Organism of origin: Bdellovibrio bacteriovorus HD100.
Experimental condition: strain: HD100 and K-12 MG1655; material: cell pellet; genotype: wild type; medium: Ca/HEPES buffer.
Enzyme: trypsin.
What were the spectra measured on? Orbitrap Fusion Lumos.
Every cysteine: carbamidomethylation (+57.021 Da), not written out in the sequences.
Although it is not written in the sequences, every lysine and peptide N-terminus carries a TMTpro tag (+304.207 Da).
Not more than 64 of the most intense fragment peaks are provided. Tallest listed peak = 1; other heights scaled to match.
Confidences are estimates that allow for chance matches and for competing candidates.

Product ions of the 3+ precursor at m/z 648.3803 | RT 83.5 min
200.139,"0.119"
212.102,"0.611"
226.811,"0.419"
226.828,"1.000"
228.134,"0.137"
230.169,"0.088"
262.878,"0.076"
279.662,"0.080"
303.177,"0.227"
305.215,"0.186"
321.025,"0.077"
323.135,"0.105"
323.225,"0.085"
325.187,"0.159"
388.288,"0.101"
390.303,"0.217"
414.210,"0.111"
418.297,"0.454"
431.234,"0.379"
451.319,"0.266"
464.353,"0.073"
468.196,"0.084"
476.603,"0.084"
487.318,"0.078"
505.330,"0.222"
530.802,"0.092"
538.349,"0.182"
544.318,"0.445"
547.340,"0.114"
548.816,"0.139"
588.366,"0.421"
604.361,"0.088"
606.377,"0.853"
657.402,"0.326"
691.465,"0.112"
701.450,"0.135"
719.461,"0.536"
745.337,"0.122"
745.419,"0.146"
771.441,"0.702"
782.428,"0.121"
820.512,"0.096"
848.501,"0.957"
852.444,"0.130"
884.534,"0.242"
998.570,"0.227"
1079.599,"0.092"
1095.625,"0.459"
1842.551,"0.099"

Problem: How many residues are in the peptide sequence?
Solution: The peptide has 15 residues.

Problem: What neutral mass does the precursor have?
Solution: Evaluating 3 × (m/z − 1.00728) gives 1942.119 Da.

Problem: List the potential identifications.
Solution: LSTLEPNINLLQAGR - 0.99

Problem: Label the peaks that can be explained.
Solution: {"NI-CO internal": 200.139, "PN internal": 212.102, "NI internal": 228.134, "y3": 303.177, "whole tag": 305.215, "PNI internal": 325.187, "a1": 390.303, "y4-NH3": 414.210, "b1": 418.297, "y4": 431.234, "b2-H2O": 487.318, "b2": 505.330, "y5": 544.318, "b3-H2O": 588.366, "b3": 606.377, "y6": 657.402, "a4": 691.465, "b4-H2O": 701.450, "b4": 719.461, "y7": 771.441, "a5": 820.512, "b5": 848.501, "y8": 884.534, "y9": 998.570, "y10": 1095.625}

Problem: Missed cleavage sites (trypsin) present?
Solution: No site was missed.

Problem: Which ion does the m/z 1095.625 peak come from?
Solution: The ion y10 accounts for m/z 1095.625: the last 10 residues (PNINLLQAGR), charge 1+.